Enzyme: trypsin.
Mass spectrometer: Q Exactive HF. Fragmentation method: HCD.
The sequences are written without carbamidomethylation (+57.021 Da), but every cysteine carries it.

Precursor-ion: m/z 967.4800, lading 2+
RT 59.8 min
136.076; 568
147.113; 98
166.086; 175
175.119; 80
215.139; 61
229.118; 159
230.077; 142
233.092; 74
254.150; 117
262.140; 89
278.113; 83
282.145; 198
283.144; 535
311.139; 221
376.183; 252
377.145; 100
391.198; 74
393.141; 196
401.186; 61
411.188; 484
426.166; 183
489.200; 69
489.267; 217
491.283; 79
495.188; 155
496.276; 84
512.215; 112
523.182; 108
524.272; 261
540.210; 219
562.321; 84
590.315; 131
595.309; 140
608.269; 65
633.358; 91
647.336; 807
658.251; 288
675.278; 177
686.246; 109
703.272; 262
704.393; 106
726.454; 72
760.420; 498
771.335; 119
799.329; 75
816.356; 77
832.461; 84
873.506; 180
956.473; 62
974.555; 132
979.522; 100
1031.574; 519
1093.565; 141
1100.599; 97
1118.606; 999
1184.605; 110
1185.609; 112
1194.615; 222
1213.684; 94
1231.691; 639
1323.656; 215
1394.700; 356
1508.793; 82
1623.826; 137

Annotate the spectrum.
147.11 y1 | 262.14 y2 | 376.18 y3 | 489.27 y4 | 590.32 y5 | 647.34 y6 | 760.42 y7 | 873.51 y8 | 974.56 y9 | 1031.57 y10 | 1118.61 y11 | 1231.69 y12 | 1508.79 y14 | 1623.83 y15 | 311.14 b2 | 426.17 b3 | 540.21 b4 | 703.27 b5 | 816.36 b6 | 1100.60 y11-H2O | 1213.68 y12-H2O | 523.18 b4-NH3 | 686.25 b5-NH3 | 799.33 b6-NH3 | 283.14 a2 | 512.22 a4 | 675.28 a5 | 215.14 int TI | 230.08 int DN | 278.11 int NY | 377.15 int FDN | 391.20 int NYL | 393.14 int DNY | 136.08 immonium Y

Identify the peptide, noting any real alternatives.
YFDNYLSGTIIGTLNDK
ID confidence: secure, 99%

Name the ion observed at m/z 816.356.
m/z 816.356 is due to b6, that is, the first 6 residues (YFDNYL), charge 1+.

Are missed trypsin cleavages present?
Missed cleavages: none.

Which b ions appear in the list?
b2, b3, b4, b5 and b6.

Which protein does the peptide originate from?
Surface antigen domain-containing protein (H16_B1227, Q0K1V7), residues 40 to 56.